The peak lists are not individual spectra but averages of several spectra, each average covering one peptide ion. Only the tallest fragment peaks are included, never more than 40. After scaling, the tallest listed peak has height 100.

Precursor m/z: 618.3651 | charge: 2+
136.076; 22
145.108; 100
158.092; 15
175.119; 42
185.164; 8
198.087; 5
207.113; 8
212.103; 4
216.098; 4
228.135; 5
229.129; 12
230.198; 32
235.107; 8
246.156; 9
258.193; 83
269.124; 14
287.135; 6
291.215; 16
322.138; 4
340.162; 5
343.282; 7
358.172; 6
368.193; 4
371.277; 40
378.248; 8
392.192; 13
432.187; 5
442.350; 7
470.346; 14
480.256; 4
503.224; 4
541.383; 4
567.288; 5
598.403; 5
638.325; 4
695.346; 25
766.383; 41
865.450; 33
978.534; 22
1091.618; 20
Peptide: [iTRAQ4plex]-LIVAGASAYAR (99%)
Modifications: an iTRAQ 4-plex tag on the N-terminus; Molecular formula: C53[13C]3H94N15[15N]O15; Share of listed intensity explained: 86%; Order taken from the database: A8-Y9
Ions assigned: tag ion (145.11), b1 (258.19), y1 (175.12), y8 (766.38), b2 (371.28), y9 (865.45), a1 (230.20), y7 (695.35), Y immonium (136.08), y10 (978.53), y1-17 (158.09), b3 (470.35), y3-17 (392.19), y2-17 (229.13), y2 (246.16), internal-AY-28 (207.11), internal-AY (235.11), a3 (442.35), a2 (343.28), internal-AGAS (287.14), internal-GAS-18 (198.09), b5 (598.40), y5 (567.29), internal-VAG (228.14), b4 (541.38), y6 (638.33), internal-GAS (216.10), y4 (480.26), internal-SAY (322.14)

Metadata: Organism(s): Arabidopsis thaliana. The fragments were produced by HCD.